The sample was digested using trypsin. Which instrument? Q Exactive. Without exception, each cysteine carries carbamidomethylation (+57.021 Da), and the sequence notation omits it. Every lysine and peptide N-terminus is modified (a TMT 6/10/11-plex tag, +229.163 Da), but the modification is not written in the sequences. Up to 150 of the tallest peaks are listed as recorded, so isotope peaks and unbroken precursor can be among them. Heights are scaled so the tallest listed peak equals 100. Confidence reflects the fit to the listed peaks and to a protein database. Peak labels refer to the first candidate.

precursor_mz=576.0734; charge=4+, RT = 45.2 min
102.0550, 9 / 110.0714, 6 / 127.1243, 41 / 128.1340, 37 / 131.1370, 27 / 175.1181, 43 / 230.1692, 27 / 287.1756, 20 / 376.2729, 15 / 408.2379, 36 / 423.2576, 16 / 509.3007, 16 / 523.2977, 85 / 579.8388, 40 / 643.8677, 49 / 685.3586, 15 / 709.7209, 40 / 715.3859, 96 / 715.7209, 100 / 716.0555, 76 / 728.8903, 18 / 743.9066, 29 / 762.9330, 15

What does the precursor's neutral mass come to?
2300.264 Da, obtained as 4 × (m/z − 1.00728).

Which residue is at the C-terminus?
Arginine, written R.

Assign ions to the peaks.
ion	m/z
y1	175.1181
y4++	287.1756
y6++	408.2379
y12++	728.8903
b3++	423.2576
b5++	523.2977
b6++	579.8388
b7++	643.8677
b9++	743.9066
b14+++	709.7209
y5-NH3	685.3586
imm. E	102.0550
tag ion	230.1692
reporter ion	127.1243
reporter ion	128.1340
reporter ion	131.1370

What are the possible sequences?
1. KEEAEIQAELERLER (99%)